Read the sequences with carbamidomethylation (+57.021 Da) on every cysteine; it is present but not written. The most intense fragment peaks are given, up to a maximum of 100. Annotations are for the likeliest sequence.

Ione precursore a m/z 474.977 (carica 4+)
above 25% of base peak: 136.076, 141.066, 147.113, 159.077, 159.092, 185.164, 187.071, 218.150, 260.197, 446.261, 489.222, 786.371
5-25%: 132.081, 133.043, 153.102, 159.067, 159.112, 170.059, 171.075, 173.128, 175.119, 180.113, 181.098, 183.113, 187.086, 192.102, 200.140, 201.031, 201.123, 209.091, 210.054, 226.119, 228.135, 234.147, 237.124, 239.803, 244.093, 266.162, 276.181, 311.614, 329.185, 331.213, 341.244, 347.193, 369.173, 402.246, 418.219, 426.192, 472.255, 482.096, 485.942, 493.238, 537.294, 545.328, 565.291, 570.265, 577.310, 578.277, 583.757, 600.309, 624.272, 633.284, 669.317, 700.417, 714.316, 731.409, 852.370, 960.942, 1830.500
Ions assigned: y1 147.113 | a2 159.077 | imm. W 159.092 | b2 187.071 | y2-H2O 200.140 | y2-NH3 201.123 | y2 218.150 | b3 244.093 | y3-H2O 329.185 | y3 347.193 | y4 446.261 | y5 545.328 | b8 714.316 | y6 731.409
Best match: GEGADAGRGEHEWVVEAK
How sure: very high, 99%
Mods: none; Share of listed intensity explained: 30%; Cleavages seen: 9 of 17; Precursor neutral mass: 1895.879 Da

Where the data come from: Organism(s): Elysia crispata. The sample: material: mucus; time: adult. The protein sample was treated with trypsin for digestion. The fragmentation method was HCD, and the measurements were made on Q Exactive.